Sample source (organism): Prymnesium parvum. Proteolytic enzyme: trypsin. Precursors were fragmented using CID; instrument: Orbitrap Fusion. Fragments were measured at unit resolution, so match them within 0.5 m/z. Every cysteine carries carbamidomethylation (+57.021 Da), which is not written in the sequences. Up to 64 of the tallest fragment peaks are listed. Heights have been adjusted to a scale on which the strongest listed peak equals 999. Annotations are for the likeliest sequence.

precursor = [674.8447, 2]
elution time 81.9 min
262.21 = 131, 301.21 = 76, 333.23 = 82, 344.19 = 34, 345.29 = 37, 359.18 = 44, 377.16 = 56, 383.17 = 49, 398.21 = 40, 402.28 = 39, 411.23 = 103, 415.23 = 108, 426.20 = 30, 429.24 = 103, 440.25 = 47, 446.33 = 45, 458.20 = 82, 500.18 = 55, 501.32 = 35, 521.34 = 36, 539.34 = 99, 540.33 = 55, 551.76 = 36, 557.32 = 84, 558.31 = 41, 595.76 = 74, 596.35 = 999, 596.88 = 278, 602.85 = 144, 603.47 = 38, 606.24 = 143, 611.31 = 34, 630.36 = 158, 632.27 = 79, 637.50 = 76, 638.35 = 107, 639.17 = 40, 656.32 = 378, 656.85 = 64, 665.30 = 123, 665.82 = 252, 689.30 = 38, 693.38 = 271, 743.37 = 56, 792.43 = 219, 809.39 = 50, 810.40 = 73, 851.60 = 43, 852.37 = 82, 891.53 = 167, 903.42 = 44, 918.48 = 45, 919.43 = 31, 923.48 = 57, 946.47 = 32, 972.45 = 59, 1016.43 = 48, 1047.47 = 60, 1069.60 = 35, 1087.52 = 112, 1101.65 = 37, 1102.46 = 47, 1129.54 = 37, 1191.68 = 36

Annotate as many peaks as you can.
y2 at 262.21 | y3 at 333.23 | y4 at 446.33 | y5 at 606.24 | y6 at 693.38 | y7 at 792.43 | y8 at 891.53 | y11(2+) at 602.85 | b4 at 359.18 | b5 at 458.20 | b6 at 557.32 | b7 at 656.32 | b8 at 743.37 | b9 at 903.42 | b10 at 1016.43 | b11 at 1087.52 | y4-17 at 429.24 | b5-18 at 440.25 | b6-18 at 539.34 | b7-18 at 638.35 | b11-18 at 1069.60 | precursor-18(2+) at 665.82 | b6 isotope at 558.31 | b7-18 isotope at 639.17

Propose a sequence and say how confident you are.
GSVDVVVSCLASR, 0.99

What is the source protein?
Divinyl chlorophyllide a 8-vinyl-reductase, chloroplastic (AB1Y20_014194, A0AB34IFG6), residues 114 to 126.

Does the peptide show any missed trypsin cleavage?
Missed cleavages: none.

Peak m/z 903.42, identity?
Peak m/z 903.42 -> b9: the first 9 residues (GSVDVVVSC), charge 1+.